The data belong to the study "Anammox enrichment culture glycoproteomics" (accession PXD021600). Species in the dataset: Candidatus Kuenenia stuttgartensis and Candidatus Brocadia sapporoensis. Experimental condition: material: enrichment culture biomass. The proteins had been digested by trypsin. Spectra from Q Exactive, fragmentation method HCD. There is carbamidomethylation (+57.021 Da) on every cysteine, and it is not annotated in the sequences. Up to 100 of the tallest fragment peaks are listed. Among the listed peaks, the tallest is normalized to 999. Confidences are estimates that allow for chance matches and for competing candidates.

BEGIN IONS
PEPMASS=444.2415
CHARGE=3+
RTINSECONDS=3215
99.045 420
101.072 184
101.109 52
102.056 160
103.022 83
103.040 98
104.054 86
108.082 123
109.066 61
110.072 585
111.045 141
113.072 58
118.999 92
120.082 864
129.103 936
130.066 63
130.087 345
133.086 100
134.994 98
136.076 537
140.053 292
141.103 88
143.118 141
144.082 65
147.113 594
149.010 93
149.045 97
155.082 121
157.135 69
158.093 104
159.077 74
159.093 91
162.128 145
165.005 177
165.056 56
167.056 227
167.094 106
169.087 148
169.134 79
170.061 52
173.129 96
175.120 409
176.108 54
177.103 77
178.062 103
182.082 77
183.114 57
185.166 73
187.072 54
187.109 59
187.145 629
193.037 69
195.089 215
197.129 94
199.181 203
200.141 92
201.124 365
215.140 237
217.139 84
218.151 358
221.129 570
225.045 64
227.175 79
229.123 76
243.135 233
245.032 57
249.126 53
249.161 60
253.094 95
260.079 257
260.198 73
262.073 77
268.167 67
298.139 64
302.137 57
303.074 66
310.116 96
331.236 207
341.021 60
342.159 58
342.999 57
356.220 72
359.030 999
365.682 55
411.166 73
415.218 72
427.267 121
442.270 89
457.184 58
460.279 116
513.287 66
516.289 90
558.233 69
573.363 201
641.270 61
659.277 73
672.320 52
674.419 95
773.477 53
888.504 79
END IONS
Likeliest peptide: TFGHDTVLELAK - 99%
Mods: none
Formula: C60H95N15O19
Theoretical neutral mass: 1329.6929 Da
Mass error: +7.4 ppm
Source protein: Ornithine carbamoyltransferase (argF, Q1PXA2)
Location: 110-121
Observed mass: 1329.703 Da
Order taken from the database: T1-F2
Annotated peaks:
ion	m/z
y1	147.113
y2	218.151
y3	331.236
y4	460.279
y5	573.363
y7	773.477
y8	888.504
y9^2	513.287
b2	249.126
b5	558.233
b6	659.277
y1-H2O	129.103
y1-NH3	130.087
y2-H2O	200.141
y2-NH3	201.124
y4-H2O	442.270
b6-H2O	641.270
a2	221.129
internal GHD	310.116
internal FGH	342.159
internal LEL	356.220
internal GHDT	411.166
internal FGHD	457.184
Imm-K	101.109
Imm-E	102.056
Imm-H	110.072
Imm-F	120.082